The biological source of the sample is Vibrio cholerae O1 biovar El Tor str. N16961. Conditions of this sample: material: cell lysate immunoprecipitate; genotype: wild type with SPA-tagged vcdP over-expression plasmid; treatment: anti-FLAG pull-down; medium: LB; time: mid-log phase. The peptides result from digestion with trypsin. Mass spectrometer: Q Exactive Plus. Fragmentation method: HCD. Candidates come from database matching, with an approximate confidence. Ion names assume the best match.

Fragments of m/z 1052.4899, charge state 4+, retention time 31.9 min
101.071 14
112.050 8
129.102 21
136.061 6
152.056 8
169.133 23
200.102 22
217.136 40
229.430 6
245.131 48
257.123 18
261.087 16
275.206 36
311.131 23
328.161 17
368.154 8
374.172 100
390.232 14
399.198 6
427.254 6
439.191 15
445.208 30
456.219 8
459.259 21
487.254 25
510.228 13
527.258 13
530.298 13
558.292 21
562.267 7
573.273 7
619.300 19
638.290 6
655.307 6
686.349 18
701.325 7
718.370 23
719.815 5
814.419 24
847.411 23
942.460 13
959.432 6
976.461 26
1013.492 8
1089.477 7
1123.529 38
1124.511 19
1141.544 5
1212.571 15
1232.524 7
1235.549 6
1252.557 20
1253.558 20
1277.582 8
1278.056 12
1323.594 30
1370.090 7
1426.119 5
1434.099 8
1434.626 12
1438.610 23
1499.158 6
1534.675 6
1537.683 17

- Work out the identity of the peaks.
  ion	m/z
y2	275.21
y3	390.23
y5	619.30
y6	718.37
y7	847.41
y8	976.46
y9	1123.53
y9(2+)	562.27
y10	1252.56
y11	1323.59
y12	1438.61
y12(2+)	719.82
y13	1537.68
y23(2+)	1277.58
y25(2+)	1370.09
b2	245.13
b3	374.17
b4	487.25
b5	558.29
b6	686.35
b7	814.42
b8	942.46
b9	1013.49
b10	1141.54
y1-H2O	129.10
y8-NH3	959.43
y10-NH3	1235.55
y19-NH3(2+)	1089.48
b10-NH3	1124.51
a2	217.14
a4	459.26
a5	530.30
internal AQ	200.10
internal QQ	257.12
internal ME	261.09
internal AQQ	328.16
internal QAQA	399.20
internal MEIA	445.21
internal AQQQ	456.22
imm Q	101.07
y10 iso1	1253.56

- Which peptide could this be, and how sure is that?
  - LMEIAQQQAQAQGANAGQSSAKEDDVVDAEFEEVNDDKK (0.99)

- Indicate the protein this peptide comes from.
  Chaperone protein DnaK (dnaK, O34241), residues 597 to 635.